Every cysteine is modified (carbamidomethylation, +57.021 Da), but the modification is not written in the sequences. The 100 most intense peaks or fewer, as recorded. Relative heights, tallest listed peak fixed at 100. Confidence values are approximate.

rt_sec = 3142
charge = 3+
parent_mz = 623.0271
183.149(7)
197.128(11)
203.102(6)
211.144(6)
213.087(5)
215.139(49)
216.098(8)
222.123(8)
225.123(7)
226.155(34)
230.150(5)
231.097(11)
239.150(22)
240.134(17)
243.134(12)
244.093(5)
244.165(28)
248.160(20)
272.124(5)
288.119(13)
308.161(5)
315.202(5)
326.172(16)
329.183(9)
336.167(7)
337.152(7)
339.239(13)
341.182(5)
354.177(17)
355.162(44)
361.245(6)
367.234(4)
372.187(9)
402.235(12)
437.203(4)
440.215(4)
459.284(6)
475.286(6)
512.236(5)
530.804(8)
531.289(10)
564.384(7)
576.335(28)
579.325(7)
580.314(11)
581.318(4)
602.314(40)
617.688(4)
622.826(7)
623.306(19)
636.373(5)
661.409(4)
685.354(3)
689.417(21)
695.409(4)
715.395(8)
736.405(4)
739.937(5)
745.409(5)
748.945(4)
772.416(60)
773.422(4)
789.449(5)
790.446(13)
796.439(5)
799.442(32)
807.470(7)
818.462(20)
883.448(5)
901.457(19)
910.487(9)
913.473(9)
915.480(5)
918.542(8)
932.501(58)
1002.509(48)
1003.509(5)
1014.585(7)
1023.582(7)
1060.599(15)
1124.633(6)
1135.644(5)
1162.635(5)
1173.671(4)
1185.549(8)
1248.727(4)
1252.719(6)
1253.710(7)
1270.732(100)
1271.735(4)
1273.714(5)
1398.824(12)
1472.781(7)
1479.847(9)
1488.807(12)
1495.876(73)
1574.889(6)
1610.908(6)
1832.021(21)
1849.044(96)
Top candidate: QKDPKPLKNEITNLTK
Confidence in the match: 99%
Theoretical neutral mass: 1866.0575 Da | Precursor neutral mass: 1866.059 Da | Order not fixed by the main ion series: Q1-K2, T15-K16
Identified fragments: y11 1270.73 | y13 1495.88 | y8 932.50 | internal IT 215.14 | b3-NH3 355.16 | internal PK 226.16 | y5 576.34 | b2-H2O 239.15 | y6 689.42 | y2 248.16 | y7 818.46 | b3-H2O 354.18 | b2-NH3 240.13 | y9 1060.60 | internal KPL 339.24 | b7-NH3 790.45 | b13-H2O 1488.81 | y12 1398.82 | b5-NH3 580.31 | internal IT-H2O 197.13 | internal ITN 329.18 | b3 372.19 | internal TN 216.10 | b8-NH3 918.54 | y9 2+ 530.80 | y11-NH3 1253.71 | internal PKPLK 564.38 | b7 807.47 | internal PL-CO 183.15 | b5-H2O 579.33 | y4 475.29 | y14 1610.91 | internal PL 211.14 | b8-H2O 2+ 459.28 | y3 361.25 | y11-H2O 1252.72 | internal KDP 341.18 | internal DP 213.09 | b11-H2O 1273.71 | internal NE 244.09 | y13-NH3 2+ 739.94 | b7-H2O 789.45 | y8-NH3 915.48 | b13-NH3 2+ 745.41 | y2-H2O 230.15 | b5-NH3 isotope 581.32 | y10 1173.67 | y11 isotope 1271.74 | internal PLKNEI 695.41
Likely also present: EITEGIAESAPK/2 at m/z 622.82, with b2 243.13 | y2 244.17 | y3 315.20 | y4 402.24 | y6 602.31 | y7 715.40 | y8 772.42 | y9 901.46 | y10 1002.51

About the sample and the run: Sample conditions: organism: Cuerna striata; material: spermatostyles (pooled from several males); extract: SDS-PAGE gel slice, in-gel tryptic digest; fraction: gel slice 2. Proteins were digested with trypsin. Measurements were performed with Orbitrap Fusion Lumos as the instrument.